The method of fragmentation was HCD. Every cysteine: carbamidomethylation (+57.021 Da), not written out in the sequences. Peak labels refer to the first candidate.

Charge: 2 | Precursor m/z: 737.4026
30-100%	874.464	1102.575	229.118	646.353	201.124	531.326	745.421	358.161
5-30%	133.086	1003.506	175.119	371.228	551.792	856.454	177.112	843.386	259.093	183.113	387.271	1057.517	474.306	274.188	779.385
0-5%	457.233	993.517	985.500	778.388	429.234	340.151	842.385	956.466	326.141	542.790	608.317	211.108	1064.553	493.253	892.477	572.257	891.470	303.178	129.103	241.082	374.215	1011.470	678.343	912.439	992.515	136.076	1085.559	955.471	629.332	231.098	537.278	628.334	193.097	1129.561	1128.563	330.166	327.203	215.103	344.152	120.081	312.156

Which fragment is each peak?
175.119 = y1, 274.188 = y2, 387.271 = y3, 474.306 = y4, 531.326 = y5, 646.353 = y6, 745.421 = y7, 874.464 = y8, 1003.506 = y9, 1102.575 = y10, 551.792 = y10++, 629.332 = y6-NH3, 856.454 = y8-H2O, 985.500 = y9-H2O, 493.253 = y9-H2O++, 542.790 = y10-H2O++, 183.113 = internal SL-H2O, 201.124 = internal SL, 211.108 = internal VE-H2O, 215.103 = internal VD, 229.118 = internal VE, 231.098 = internal EE-CO, 241.082 = internal EE-H2O, 259.093 = internal EE, 340.151 = internal VEE-H2O, 358.161 = internal VEE, 457.233 = internal VEEV

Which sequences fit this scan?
{"KSRVEEVDGSLVR": "99%"}

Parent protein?
Histone-lysine N-methyltransferase SETDB1 (SETDB1, Q15047), residues 364 to 376.

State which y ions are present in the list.
y1, y2, y3, y4, y5, y6, y7, y8, y9 and y10.

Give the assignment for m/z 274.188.
It is y2 at m/z 274.188: the last 2 residues (VR), charge 1+.

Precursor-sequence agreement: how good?
Calculated m/z 737.4046 implies an error of -2.8 ppm.